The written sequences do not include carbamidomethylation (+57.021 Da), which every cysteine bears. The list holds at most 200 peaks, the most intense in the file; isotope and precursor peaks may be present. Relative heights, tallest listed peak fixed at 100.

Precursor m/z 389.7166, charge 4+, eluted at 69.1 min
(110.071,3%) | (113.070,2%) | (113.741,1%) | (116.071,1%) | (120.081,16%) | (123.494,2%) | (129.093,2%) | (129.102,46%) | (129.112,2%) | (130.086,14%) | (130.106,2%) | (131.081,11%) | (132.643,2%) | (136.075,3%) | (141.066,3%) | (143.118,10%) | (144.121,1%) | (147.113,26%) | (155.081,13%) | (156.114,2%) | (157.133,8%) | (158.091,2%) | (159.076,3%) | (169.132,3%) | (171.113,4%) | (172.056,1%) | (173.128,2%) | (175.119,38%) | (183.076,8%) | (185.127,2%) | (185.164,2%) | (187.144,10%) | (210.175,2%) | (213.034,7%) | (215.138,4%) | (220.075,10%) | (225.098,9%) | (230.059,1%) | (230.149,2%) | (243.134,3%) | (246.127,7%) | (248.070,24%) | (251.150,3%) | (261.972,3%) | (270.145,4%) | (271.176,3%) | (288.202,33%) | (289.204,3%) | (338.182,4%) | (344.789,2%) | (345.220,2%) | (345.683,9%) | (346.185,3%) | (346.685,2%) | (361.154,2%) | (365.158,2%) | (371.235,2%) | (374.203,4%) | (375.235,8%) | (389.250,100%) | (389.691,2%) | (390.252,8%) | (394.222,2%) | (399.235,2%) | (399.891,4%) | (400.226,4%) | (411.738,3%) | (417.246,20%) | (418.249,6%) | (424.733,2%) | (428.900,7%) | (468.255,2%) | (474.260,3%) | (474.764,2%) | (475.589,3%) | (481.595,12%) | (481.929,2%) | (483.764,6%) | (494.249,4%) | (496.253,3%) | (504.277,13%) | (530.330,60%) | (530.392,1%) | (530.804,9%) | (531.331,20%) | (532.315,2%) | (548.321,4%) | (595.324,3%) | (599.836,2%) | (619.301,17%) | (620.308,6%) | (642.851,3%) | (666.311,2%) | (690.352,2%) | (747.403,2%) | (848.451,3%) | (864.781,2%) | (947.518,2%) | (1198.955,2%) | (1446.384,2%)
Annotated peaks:
mz,ion
110.071,Imm-H
143.118,a2
144.121,a2 isotope
158.091,y1-NH3
171.113,b2
175.119,y1
271.176,y2-NH3
288.202,y2
289.204,y2 isotope
338.182,SHL internal
374.203,y6 2+
375.235,y3
399.891,y10 3+
400.226,y10 3+ isotope
424.733,y7 2+
428.900,y11 3+
468.255,a5
474.260,y8 2+
474.764,y8 2+ isotope
481.595,y13 3+
481.929,y13 3+ isotope
496.253,b5
504.277,y4
530.804,y9 2+
619.301,y5
620.308,y5 isotope
642.851,y11 2+
747.403,y6
848.451,y7
947.518,y8
Call: IGTSHLVTKDESIR, 99%
PTMs: none
Formula: C66H114N20O23
Calculated mass: 1554.8366 Da
Precursor error: +0.5 ppm
Explained intensity: 28%
Bonds covered: 13 of 13
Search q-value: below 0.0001
Source protein: Ribosomal protein L11 (TRIADDRAFT_33922, B3SDH7)
Position in protein: 140-153
Measured neutral mass: 1554.837 Da

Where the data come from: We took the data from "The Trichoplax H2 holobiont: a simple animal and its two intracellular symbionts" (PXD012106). Taxonomy: Trichoplax sp. H2. The digestion used trypsin. Tandem mass spectra were obtained on Q Exactive by means of HCD fragmentation.